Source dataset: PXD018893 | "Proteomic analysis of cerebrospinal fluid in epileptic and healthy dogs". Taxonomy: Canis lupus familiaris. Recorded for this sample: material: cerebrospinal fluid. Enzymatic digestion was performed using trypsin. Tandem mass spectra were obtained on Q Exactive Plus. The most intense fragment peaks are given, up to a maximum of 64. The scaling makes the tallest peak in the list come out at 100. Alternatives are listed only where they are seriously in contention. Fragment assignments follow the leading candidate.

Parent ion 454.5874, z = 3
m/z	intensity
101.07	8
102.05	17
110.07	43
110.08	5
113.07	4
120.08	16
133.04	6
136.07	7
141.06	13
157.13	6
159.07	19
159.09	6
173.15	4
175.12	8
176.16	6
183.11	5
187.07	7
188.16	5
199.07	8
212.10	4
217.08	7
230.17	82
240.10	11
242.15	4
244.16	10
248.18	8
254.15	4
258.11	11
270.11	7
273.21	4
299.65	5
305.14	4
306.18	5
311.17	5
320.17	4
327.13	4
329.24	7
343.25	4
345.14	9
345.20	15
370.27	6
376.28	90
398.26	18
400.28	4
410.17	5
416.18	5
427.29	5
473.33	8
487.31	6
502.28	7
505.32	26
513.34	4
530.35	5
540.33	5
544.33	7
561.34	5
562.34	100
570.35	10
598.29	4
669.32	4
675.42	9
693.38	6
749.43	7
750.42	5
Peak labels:
101.07,Imm-Q
102.05,Imm-E
141.06,b2-H2O
159.07,b2
230.17,tag ion
242.15,internal ALG
244.16,y2-H2O++
270.11,b3-H2O
327.13,internal SEQ-H2O
345.14,internal SEQ
376.28,y1
416.18,b4
487.31,y2-H2O
505.32,y2
544.33,y3-H2O
562.34,y3
598.29,b6-H2O
669.32,b7-H2O
675.42,y4
Possible peptides:
1. ASEQLSALGEK[TMT6plex] (0.99)
Modifications: a TMT 6/10/11-plex tag on K11; Mass error: +0.2 ppm; Explained intensity: 56%; Neutral mass: 1360.740 Da; Order taken from the database: A1-S2, E3-Q4, L5-A7